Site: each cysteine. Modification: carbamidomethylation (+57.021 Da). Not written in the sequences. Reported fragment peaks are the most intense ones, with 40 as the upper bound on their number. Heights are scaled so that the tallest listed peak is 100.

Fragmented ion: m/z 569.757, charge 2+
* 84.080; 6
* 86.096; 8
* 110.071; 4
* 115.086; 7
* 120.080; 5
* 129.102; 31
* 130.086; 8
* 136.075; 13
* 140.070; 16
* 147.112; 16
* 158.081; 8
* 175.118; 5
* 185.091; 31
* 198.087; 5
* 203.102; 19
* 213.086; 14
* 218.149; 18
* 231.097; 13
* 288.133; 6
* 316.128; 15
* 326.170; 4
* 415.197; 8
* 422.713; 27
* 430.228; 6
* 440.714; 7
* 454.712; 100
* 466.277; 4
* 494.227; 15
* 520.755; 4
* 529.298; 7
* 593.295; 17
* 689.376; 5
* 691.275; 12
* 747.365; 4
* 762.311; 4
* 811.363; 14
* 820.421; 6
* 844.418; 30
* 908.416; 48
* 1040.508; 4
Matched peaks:
- 147.112: y1 +K
- 218.149: y2 +A
- 494.227: y4 +M(ox)E
- 593.295: y5 +V
- 811.363: y6 +W(diox)
- 908.416: y7 +P
- 454.712: y7(2+)
- 231.097: b2 +ET
- 129.102: y1-H2O
- 130.086: y1-NH3
- 430.228: y4-CH4SO
- 529.298: y5-CH4SO
- 747.365: y6-CH4SO
- 844.418: y7-CH4SO
- 422.713: y7-CH4SO(2+)
- 213.086: b2-H2O
- 203.102: a2
- 288.133: int. PW(diox)-CO
- 316.128: int. PW(diox)
- 415.197: int. PW(diox)V
- 691.275: int. PW(diox)VM(ox)E
- 762.311: int. PW(diox)VM(ox)EA
- 84.080: immonium K-NH3
Likeliest peptide: ETPW(diox)VM(ox)EAK
Estimated confidence: probable
Modifications: dioxidation on W4 and oxidation on M6; Molecular formula: C49H75N11O18S; Share of listed intensity explained: 76%; Bonds covered: 6 of 8; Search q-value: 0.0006; Neutral mass: 1137.499 Da

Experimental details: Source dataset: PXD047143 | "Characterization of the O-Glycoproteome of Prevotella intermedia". Material from Prevotella intermedia ATCC 25611 = DSM 20706 was analysed. Sample details: strain: ATCC 25611. Digestion was done with trypsin. The instrument was Orbitrap Fusion Lumos.